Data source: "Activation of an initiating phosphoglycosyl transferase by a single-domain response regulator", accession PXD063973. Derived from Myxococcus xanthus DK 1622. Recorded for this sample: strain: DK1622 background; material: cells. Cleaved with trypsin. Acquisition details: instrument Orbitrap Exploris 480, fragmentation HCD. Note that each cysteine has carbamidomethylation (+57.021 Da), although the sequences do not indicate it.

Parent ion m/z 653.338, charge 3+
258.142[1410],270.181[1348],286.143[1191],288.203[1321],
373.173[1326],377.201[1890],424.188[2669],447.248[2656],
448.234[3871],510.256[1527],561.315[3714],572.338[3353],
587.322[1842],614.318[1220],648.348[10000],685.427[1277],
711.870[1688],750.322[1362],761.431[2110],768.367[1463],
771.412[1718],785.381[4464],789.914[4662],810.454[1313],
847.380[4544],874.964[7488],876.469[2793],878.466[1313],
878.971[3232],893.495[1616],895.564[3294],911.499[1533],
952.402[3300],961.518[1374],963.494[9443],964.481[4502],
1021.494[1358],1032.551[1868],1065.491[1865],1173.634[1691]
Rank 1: SAVDLQGNPLSDISLAAMR
Probability: 99%
Modifications: none | Elemental formula: C82H140N24O29S | Bonds covered: 11 of 18 | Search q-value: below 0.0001
Fragment ions:
258.142: b(3)
286.143: AVD internal
373.173: b(4)
377.201: y(3)
448.234: y(4)
561.315: y(5)
587.322: y(11)++
614.318: b(6)
648.348: y(6)
761.431: y(7)
768.367: b(8)-NH3
785.381: b(8)
876.469: y(8)
963.494: y(9)
1173.634: y(11)